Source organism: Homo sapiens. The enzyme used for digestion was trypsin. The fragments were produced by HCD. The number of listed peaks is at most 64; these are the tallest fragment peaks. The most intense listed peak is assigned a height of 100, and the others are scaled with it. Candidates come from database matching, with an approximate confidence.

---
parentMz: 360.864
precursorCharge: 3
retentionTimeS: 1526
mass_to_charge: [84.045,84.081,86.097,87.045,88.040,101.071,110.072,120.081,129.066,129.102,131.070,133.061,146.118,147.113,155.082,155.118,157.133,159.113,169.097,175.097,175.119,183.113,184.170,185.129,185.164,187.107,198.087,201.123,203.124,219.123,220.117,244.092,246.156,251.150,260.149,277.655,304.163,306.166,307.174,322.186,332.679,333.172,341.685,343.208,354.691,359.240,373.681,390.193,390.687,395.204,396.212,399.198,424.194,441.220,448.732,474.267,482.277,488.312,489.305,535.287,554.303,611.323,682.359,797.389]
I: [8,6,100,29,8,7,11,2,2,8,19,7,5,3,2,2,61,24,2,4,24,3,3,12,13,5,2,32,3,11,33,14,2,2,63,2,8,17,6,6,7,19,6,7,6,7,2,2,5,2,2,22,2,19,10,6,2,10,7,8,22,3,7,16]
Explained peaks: 175.119 y1 +R | 304.163 y2 +E | 441.220 y3 +H | 554.303 y4 +L | 277.655 y4++ | 682.359 y5 +Q | 341.685 y5++ | 797.389 y6 +N(+0.98) | 399.198 y6++ | 448.732 y7++ +V | 185.129 b2 +AL | 424.194 y3-NH3 | 332.679 y5-H2O++ | 333.172 y5-NH3++ | 390.193 y6-H2O++ | 390.687 y6-NH3++ | 157.133 a2 | 244.092 internal N(+0.98)Q | 251.150 internal LH | 84.045 Imm-E-H2O | 86.097 Imm-L/I | 101.071 Imm-Q | 110.072 Imm-H
Shortlist:
1. ALVN(+0.98)QLHER: 99%
Mods: deamidation on N4
Chemical formula: C46H77N15O15
Intensity explained: 50%
Backbone bonds with an ion: 7 of 8
Precursor neutral mass: 1079.570 Da